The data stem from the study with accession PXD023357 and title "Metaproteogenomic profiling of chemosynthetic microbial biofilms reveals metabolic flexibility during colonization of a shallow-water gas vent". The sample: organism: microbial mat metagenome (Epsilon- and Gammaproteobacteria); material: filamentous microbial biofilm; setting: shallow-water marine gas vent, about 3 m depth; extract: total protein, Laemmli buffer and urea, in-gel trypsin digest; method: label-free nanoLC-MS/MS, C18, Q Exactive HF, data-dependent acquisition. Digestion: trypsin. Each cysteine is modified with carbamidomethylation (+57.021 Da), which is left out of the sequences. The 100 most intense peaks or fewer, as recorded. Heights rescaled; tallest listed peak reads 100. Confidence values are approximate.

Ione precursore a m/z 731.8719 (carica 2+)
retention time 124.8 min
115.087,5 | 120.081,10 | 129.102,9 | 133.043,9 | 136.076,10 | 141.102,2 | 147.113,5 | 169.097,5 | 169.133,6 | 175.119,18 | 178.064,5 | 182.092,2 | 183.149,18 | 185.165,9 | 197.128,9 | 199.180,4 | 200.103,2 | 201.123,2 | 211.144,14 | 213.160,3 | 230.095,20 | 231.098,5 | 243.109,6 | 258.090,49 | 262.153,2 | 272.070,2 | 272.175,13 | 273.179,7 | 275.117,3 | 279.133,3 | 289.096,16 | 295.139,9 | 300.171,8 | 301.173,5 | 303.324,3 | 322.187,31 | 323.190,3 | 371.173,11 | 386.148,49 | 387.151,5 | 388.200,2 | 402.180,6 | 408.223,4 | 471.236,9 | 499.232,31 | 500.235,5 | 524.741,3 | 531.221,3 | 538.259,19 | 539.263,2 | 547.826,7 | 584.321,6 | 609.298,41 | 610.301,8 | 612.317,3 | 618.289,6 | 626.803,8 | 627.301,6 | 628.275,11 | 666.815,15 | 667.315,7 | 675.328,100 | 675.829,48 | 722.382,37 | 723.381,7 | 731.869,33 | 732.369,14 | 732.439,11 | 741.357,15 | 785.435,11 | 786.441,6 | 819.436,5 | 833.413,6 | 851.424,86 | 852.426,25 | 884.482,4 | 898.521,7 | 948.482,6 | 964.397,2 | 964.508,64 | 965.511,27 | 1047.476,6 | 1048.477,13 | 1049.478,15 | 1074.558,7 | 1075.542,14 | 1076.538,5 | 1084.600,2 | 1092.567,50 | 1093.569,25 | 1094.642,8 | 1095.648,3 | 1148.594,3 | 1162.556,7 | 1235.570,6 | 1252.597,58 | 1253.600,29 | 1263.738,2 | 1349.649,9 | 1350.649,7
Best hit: IPCQIEIASEFR - 0.99
Modified residues: only the fixed ones
Elemental formula: C64H103N17O20S
Mass error: +0.4 ppm
Share of listed intensity explained: 81%
Bonds covered: 10 of 11
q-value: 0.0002
Order taken from the database: S9-E10
Labelled peaks: 120.08 F immonium, 133.04 C(cam) immonium, 175.12 y1, 183.15 a2, 211.14 b2, 230.10 PC-CO internal, 231.10 PC-CO internal isotope, 258.09 PC internal, 289.10 CQ internal, 322.19 y2, 323.19 y2 isotope, 371.17 b3, 386.15 PCQ internal, 387.15 PCQ internal isotope, 402.18 CQI internal, 471.24 a4, 499.23 b4, 500.24 b4 isotope, 531.22 CQIE internal, 538.26 y4, 539.26 y4 isotope, 584.32 a5, 609.30 y5, 610.30 y5 isotope, 612.32 b5, 618.29 y10-NH3++, 626.80 y10++, 627.30 y10++ isotope, 628.28 PCQIE internal, 666.82 y11-NH3++, 667.32 y11-NH3++ isotope, 675.33 y11++, 675.83 y11++ isotope, 722.38 y6, 723.38 y6 isotope, 731.87 precursor++, 732.37 precursor++ isotope, 741.36 b6, 833.41 y7-H2O, 851.42 y7, 852.43 y7 isotope, 964.51 y8, 965.51 y8 isotope, 1074.56 y9-H2O, 1075.54 y9-NH3, 1076.54 y9-NH3 isotope, 1092.57 y9, 1093.57 y9 isotope, 1235.57 y10-NH3, 1252.60 y10, 1253.60 y10 isotope, 1349.65 y11, 1350.65 y11 isotope